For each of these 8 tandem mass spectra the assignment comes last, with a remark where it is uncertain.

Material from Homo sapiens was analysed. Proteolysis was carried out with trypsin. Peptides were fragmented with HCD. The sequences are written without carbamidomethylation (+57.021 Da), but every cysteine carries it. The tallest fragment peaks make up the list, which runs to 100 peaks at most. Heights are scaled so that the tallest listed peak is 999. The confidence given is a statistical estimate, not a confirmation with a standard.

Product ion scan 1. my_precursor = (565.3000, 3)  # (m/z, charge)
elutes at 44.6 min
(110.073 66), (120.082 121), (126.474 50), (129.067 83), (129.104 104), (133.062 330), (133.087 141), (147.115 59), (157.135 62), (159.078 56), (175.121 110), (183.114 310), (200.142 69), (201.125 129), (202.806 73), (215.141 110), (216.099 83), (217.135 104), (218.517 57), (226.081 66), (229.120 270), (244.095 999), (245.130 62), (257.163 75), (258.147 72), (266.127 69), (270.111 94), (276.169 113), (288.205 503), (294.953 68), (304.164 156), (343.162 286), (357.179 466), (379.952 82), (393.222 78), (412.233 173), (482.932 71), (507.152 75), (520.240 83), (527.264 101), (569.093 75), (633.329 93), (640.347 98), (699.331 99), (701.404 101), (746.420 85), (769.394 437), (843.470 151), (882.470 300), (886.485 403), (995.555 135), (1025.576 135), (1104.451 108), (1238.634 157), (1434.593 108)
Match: IDQVN[Deamidated]QLLELDHQK (prob. 60%); else IDQVNQ[Deamidated]LLELDHQK (prob. 35%)
Peaks accounted for (top candidate):
110.07 → Imm-H
129.10 → y1-H2O
147.12 → y1
201.13 → a2
229.12 → b2
257.16 → y2-H2O
258.15 → y2-NH3
343.16 → int(DQV)
357.18 → b3
412.23 → y3
527.26 → y4
640.35 → y5
699.33 → b6
769.39 → y6
882.47 → y7
995.56 → y8
1238.63 → y10

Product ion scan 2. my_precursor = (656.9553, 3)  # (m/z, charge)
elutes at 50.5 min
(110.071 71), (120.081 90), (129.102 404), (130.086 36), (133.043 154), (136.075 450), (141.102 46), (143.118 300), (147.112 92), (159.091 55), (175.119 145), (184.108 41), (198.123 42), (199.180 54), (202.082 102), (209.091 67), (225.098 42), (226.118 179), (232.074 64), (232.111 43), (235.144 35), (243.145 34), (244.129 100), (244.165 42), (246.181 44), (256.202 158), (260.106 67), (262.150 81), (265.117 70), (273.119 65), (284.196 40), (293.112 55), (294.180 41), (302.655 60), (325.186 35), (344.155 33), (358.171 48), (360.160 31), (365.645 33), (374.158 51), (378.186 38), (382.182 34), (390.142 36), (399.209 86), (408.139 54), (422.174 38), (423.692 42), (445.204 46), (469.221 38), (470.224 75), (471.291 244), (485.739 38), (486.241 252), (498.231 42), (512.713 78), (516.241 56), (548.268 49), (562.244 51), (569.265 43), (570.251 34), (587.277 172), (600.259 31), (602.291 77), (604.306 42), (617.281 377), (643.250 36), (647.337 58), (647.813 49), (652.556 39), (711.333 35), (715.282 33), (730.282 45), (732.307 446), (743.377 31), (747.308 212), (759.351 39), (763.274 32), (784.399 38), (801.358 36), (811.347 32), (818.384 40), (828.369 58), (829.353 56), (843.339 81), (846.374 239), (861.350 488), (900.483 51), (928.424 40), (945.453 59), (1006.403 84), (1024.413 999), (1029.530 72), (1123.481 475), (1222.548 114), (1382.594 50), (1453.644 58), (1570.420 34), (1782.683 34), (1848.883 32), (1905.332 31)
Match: DKNSAACVVYEDMSHSR (prob. 85%); else KDNSAACVVYEDMSHSR (prob. 15%)
Molecular formula: C79H125N25O30S2; Precursor mass error: -1.3 ppm
Peaks accounted for (top candidate):
110.07 → Imm-H
133.04 → Imm-C(cam)
136.08 → Imm-Y
175.12 → y1
202.08 → int(NS)
225.10 → int(SH)
226.12 → b2-H2O
232.07 → int(AC)
232.11 → int(CV-CO)
243.15 → int(KN)
244.13 → b2
260.11 → int(CV)
262.15 → y2
265.12 → int(YE-CO)
273.12 → int(NSA)
293.11 → int(YE)
344.16 → int(NSAA)
358.17 → b3
365.65 → b7-NH3^2+
374.16 → b7^2+
382.18 → y3-NH3
390.14 → int(SAAC)
399.21 → y3
408.14 → int(YED)
422.17 → y7-H2O^2+
423.69 → b8^2+
445.20 → b4
486.24 → y4
498.23 → b5-H2O
512.71 → y8^2+
516.24 → b5
562.24 → y9^2+
569.27 → b6-H2O
570.25 → b6-NH3
587.28 → b6
600.26 → y5-NH3
617.28 → y5
715.28 → y6-NH3
730.28 → b7-NH3
732.31 → y6
747.31 → b7
818.38 → a8
828.37 → b8-H2O
829.35 → b8-NH3
843.34 → y7-H2O
846.37 → b8
861.35 → y7
928.42 → b9-NH3
1006.40 → y8-H2O
1024.41 → y8
1123.48 → y9
1222.55 → y10

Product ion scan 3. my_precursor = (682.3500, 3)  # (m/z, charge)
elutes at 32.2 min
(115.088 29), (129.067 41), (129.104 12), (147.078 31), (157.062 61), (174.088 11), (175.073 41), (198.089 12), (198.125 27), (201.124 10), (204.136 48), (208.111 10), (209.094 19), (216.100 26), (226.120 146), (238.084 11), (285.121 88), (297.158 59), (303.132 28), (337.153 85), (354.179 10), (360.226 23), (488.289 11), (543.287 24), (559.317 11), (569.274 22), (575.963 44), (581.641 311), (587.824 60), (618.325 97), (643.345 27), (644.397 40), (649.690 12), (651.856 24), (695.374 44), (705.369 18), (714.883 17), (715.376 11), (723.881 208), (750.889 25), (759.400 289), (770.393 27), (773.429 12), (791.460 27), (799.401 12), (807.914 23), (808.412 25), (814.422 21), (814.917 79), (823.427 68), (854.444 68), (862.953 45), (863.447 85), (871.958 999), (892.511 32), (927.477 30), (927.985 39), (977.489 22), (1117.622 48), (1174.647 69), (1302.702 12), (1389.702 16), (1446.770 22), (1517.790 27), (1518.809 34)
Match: SSQPQAGSQGPQTFRQGVGK (prob. 99%)
Molecular formula: C85H137N29O30; Precursor mass error: +9.6 ppm
Peaks accounted for:
129.07 → int(AG)
129.10 → y1-H2O
147.08 → a2
157.06 → b2-H2O
175.07 → b2
198.09 → int(SQ-H2O)
198.13 → int(QP-CO)
204.14 → y2
216.10 → int(SQ)
226.12 → int(QP)
285.12 → b3-H2O
297.16 → int(PQA)
303.13 → b3
354.18 → int(QPQ)
360.23 → y4
488.29 → y5
559.32 → y10^2+
569.27 → int(PQAGSQ)
581.64 → y17^3+
587.82 → y11^2+
643.35 → y12-NH3^2+
644.40 → y6
651.86 → y12^2+
695.37 → y13^2+
714.88 → y14-H2O^2+
715.38 → y14-NH3^2+
723.88 → y14^2+
750.89 → y15-NH3^2+
759.40 → y15^2+
791.46 → y7
814.42 → y16-H2O^2+
814.92 → y16-NH3^2+
823.43 → y16^2+
862.95 → y17-H2O^2+
863.45 → y17-NH3^2+
871.96 → y17^2+
892.51 → y8
927.48 → y18-NH3^2+
927.99 → y18-NH3^2+ 13C
1117.62 → y10
1174.65 → y11
1302.70 → y12
1446.77 → y14
1517.79 → y15

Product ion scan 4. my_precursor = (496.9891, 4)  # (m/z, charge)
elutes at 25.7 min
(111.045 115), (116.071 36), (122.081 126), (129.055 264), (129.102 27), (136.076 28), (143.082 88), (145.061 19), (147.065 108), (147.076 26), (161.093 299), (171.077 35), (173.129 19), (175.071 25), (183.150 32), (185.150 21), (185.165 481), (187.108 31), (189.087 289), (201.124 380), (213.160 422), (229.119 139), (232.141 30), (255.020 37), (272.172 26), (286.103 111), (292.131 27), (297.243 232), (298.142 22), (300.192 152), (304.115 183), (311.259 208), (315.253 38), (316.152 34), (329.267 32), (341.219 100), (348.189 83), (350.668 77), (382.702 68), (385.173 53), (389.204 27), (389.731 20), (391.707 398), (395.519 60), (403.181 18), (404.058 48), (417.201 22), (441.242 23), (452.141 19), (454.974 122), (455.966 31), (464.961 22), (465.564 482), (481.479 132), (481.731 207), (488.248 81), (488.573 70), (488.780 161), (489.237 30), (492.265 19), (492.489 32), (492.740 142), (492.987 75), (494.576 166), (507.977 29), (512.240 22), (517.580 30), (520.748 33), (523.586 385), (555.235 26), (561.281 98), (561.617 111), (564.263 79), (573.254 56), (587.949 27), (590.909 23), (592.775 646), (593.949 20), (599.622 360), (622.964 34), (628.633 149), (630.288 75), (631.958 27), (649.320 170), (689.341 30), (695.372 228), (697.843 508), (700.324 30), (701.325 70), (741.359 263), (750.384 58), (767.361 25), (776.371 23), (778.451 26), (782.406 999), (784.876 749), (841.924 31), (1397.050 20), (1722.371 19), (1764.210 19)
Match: TSDISSPIGSHREEQEGR (prob. 99%)
Molecular formula: C79H129N27O33; Precursor mass error: +1.4 ppm
Peaks accounted for:
145.06 → int(GS)
147.08 → int(SS-CO)
161.09 → a2
171.08 → b2-H2O
173.13 → int(IS-CO)
175.07 → int(SS)
189.09 → b2
201.12 → int(IS)
229.12 → int(DI)
232.14 → y2
286.10 → b3-H2O
298.14 → int(SDI-H2O)
304.12 → b3
316.15 → int(SDI)
389.20 → a4
395.52 → y10^3+
403.18 → int(SDIS)
417.20 → b4
465.56 → y12^3+
492.49 → p-H2O^4+
494.58 → y13^3+
512.24 → y8-NH3^2+
520.75 → y8^2+
523.59 → y14^3+
561.28 → y15^3+
561.62 → y15^3+ 13C
564.26 → y9^2+
573.25 → b6-H2O
592.78 → y10^2+
599.62 → y16^3+
628.63 → y17^3+
649.32 → y11^2+
697.84 → y12^2+
741.36 → y13^2+
784.88 → y14^2+

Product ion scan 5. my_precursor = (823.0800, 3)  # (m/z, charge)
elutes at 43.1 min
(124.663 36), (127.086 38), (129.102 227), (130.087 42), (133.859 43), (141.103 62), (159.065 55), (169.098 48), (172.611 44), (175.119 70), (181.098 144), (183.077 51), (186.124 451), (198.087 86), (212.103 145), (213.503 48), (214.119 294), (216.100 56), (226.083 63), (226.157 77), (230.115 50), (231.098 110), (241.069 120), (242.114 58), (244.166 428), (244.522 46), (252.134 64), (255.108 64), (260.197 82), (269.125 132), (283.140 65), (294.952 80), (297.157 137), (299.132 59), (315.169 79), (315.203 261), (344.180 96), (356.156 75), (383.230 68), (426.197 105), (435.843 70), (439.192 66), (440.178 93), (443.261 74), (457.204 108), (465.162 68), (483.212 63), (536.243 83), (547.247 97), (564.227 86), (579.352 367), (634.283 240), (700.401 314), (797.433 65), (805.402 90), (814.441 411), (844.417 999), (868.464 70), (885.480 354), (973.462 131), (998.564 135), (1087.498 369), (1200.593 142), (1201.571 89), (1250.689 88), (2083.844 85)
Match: GTSQTPNASSPGNPTALANGTVQAPK isolated at M+1 (prob. 90%)
Molecular formula: C102H168N32O39
Peaks accounted for:
129.10 → y1-H2O
130.09 → y1-NH3
226.16 → y2-H2O
242.11 → int(SPG)
244.17 → y2
269.13 → int(PGN)
283.14 → int(PNA)
297.16 → int(QAP)
315.20 → y3
356.16 → b4-H2O
383.23 → int(PTAL)
443.26 → y4
457.20 → b5-H2O
700.40 → y7
814.44 → y8
885.48 → y9
998.56 → y10

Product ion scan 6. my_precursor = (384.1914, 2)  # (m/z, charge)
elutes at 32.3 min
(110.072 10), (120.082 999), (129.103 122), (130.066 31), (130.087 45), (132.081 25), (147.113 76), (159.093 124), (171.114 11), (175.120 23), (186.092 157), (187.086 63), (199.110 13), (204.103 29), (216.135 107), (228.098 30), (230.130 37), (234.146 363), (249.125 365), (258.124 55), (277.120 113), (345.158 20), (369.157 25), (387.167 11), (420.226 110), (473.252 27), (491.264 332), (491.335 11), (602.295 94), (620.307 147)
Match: FEAWSK (prob. 99%)
Molecular formula: C37H50N8O10; Precursor mass error: +4.2 ppm
Peaks accounted for:
120.08 → Imm-F
129.10 → y1-H2O
130.09 → y1-NH3
147.11 → y1
159.09 → Imm-W
216.14 → y2-H2O
230.13 → int(AW-CO)
234.15 → y2
249.13 → a2
258.12 → int(AW)
277.12 → b2
345.16 → int(AWS)
369.16 → int(EAW-H2O)
387.17 → int(EAW)
420.23 → y3
473.25 → y4-H2O
491.26 → y4
602.30 → y5-H2O
620.31 → y5

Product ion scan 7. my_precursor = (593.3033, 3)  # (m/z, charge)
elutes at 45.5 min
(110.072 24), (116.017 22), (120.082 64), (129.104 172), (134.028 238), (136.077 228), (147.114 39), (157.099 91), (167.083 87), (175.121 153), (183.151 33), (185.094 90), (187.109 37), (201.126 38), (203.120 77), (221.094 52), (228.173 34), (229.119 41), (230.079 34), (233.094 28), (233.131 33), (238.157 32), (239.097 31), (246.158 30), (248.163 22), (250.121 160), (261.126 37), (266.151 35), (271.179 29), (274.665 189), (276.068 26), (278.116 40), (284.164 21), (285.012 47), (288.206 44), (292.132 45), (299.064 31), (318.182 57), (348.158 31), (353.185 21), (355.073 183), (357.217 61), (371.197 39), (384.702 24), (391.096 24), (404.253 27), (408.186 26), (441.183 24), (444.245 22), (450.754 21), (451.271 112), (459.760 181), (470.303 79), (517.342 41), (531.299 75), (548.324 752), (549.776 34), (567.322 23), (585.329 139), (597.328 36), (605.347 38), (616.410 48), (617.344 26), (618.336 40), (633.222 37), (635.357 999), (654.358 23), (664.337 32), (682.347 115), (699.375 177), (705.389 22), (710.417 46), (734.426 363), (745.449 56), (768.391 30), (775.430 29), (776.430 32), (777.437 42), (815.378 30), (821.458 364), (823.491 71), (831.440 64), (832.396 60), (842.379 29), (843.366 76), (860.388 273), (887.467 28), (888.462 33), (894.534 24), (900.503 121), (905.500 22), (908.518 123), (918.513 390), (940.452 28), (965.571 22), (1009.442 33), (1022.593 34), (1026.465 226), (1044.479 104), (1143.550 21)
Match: KVELDN[Deamidated]CPSVSPYLR (prob. 99%)
Molecular formula: C77H124N20O26S; Precursor mass error: +9.2 ppm
Peaks accounted for:
136.08 → Imm-Y
157.10 → int(PS-CO)
167.08 → int(PS-H2O)
175.12 → y1
185.09 → int(PS)
187.11 → int(SV)
201.13 → int(VE-CO)
228.17 → b2
229.12 → int(VE)
233.13 → int(PY-CO)
261.13 → int(PY)
266.15 → y4-NH3^2+
271.18 → y2-NH3
274.67 → y4^2+
276.07 → int(N[Deamidated]C)
284.16 → b5-H2O^2+
288.21 → y2
318.18 → y5^2+
348.16 → int(SPY)
357.22 → b3
371.20 → int(PSVS)
391.10 → int(DN[Deamidated]C)
450.75 → y8-H2O^2+
451.27 → y3
459.76 → y8^2+
470.30 → b4
531.30 → y4-NH3
548.32 → y4
567.32 → b5-H2O
585.33 → b5
617.34 → y5-H2O
618.34 → y5-NH3
635.36 → y5
682.35 → b6-H2O
734.43 → y6
821.46 → y7
832.40 → a7
842.38 → b7-H2O
843.37 → b7-NH3
860.39 → b7
900.50 → y8-H2O
918.51 → y8
1026.47 → b9-H2O
1044.48 → b9
1143.55 → b10

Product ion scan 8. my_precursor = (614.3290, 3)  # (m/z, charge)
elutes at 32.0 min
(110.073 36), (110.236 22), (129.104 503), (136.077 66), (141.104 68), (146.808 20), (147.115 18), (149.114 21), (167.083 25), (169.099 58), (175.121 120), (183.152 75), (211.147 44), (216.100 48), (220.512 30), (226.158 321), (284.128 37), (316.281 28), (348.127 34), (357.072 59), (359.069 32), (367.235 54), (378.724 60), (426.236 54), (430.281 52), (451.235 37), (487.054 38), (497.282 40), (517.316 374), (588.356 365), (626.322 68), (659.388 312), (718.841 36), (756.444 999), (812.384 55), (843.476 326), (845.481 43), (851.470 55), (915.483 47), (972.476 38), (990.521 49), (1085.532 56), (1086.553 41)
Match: PKPLSQAEM[Oxidation]SPAASAAIR (prob. 99%)
Molecular formula: C78H133N23O26S; Precursor mass error: +7.5 ppm
Peaks accounted for:
141.10 → int(PA-CO)
169.10 → int(PA)
175.12 → y1
183.15 → int(PL-CO)
211.15 → int(PL)
216.10 → int(SQ)
226.16 → b2
348.13 → int(AEM[Oxidation])
378.72 → y8^2+
426.24 → b8^2+
430.28 → y4
517.32 → y5
588.36 → y6
626.32 → int(PLSQAE)
659.39 → y7
756.44 → y8
843.48 → y9
851.47 → b8
990.52 → y10
1085.53 → b10